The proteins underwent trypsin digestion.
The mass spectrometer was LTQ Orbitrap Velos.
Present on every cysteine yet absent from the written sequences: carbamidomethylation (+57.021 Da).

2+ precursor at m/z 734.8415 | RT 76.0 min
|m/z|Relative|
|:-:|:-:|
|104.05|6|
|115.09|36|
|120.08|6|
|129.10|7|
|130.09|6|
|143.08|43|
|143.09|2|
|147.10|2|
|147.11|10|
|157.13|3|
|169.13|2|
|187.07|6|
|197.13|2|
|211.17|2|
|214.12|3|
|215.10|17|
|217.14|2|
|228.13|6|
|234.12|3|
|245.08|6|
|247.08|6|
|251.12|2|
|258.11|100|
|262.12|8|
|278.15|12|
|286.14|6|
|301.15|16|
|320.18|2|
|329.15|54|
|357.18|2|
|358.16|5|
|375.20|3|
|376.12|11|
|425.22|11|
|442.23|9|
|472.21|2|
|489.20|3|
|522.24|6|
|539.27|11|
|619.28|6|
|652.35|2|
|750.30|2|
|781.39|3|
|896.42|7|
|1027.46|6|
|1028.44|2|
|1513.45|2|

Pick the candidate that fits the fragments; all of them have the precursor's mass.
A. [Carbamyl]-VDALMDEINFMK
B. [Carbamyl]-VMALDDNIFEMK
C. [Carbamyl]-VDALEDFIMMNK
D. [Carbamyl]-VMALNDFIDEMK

A
Matching the b and y ions to the spectrum gives 12 for A, 5 for B, 6 for C and 3 for D.

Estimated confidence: good, 90%
Identified fragments: [(147.11, "y1"), (278.15, "y2"), (425.22, "y3"), (539.27, "y4"), (652.35, "y5"), (781.39, "y6"), (896.42, "y7"), (1027.46, "y8"), (143.08, "b1"), (258.11, "b2"), (329.15, "b3"), (442.23, "b4"), (129.10, "y1-H2O"), (130.09, "y1-NH3"), (522.24, "y4-NH3"), (115.09, "a1"), (301.15, "a3"), (187.07, "DA internal"), (228.13, "IN internal"), (234.12, "NF-CO internal"), (245.08, "DE internal"), (247.08, "MD internal"), (262.12, "NF internal"), (357.18, "EIN internal"), (358.16, "DEI internal"), (375.20, "INF internal"), (376.12, "MDE internal"), (472.21, "DEIN internal"), (489.20, "LMDE internal"), (104.05, "M immonium"), (120.08, "F immonium")]